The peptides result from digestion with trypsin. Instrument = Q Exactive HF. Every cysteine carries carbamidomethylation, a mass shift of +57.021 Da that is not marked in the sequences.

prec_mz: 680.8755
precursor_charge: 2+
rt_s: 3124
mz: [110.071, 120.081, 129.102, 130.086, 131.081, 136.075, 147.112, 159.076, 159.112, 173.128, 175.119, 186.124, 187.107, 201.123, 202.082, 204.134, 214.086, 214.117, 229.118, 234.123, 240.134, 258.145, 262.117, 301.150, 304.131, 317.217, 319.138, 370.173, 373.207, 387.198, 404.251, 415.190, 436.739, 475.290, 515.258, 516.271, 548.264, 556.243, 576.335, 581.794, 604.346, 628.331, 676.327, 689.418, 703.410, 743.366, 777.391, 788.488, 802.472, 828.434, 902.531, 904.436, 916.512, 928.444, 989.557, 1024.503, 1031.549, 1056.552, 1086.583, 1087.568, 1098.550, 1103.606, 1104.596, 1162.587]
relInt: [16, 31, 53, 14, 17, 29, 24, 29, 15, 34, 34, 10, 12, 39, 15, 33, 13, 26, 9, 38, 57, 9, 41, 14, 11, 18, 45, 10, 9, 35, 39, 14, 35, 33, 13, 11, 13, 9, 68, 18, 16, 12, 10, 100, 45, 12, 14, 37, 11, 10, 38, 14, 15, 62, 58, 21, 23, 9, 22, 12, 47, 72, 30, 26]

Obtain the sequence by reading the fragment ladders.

Neutral mass 1359.736 Da (precursor m/z 680.8755, 2+).

y ladder, starting at 19.018 for water plus a proton, read from the C-terminus:
y1 147.112: +128.094 = K
y2 204.134: +57.022 = G
y3 317.217: +113.083 = L/I
y4 404.251: +87.034 = S
y5 475.290: +71.039 = A
y6 576.335: +101.045 = T
y7 689.418: +113.083 = L/I
y8 788.488: +99.070 = V
y9 902.531: +114.043 = N
y10 989.557: +87.026 = S
y11 1103.606: +114.049 = N
What remains between the final y ion and the whole peptide (MH+)? 257.14 = a gap (could be E + K, or R + T, in either order)

For the b series, read from the N-terminus and start from a proton (1.007):
b2 159.076: +158.069 = a gap (could be A + S, or G + T, in either order)
b3 258.145: +99.069 = V

Putting the steps together: <158.069>VNSNVLTASLGK. This is not a full sequence. L = Leu or Ile.

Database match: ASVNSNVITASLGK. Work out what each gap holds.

158.069 = AS (calculated 158.069)
Calculated mass 1359.736 Da; observed 1359.736 Da.

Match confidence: 0.99
Fragment assignments: y1-H2O = 129.10 | y1-NH3 = 130.09 | a2 = 131.08 | y1 = 147.11 | b2 = 159.08 | int SL-CO = 173.13 | y2-H2O = 186.12 | y2-NH3 = 187.11 | int SL = 201.12 | int NS = 202.08 | y2 = 204.13 | int VN = 214.12 | b3-H2O = 240.13 | b3 = 258.15 | int SVN = 301.15 | y3 = 317.22 | int ITAS = 373.21 | y4 = 404.25 | y5 = 475.29 | b6-NH3 = 556.24 | y6 = 576.34 | y7 = 689.42 | y8 = 788.49 | y9 = 902.53 | y10 = 989.56 | y11-NH3 = 1086.58 | y11 = 1103.61
Further peaks fit a co-eluting peptide: NFGIGQDIQPDR, charge 2, m/z 680.34; its peaks: y1 = 175.12 | b2 = 262.12 | b3 = 319.14 | y3 = 387.20 | y4 = 515.26 | y6 = 743.37 | y8 = 928.44 | y10 = 1098.55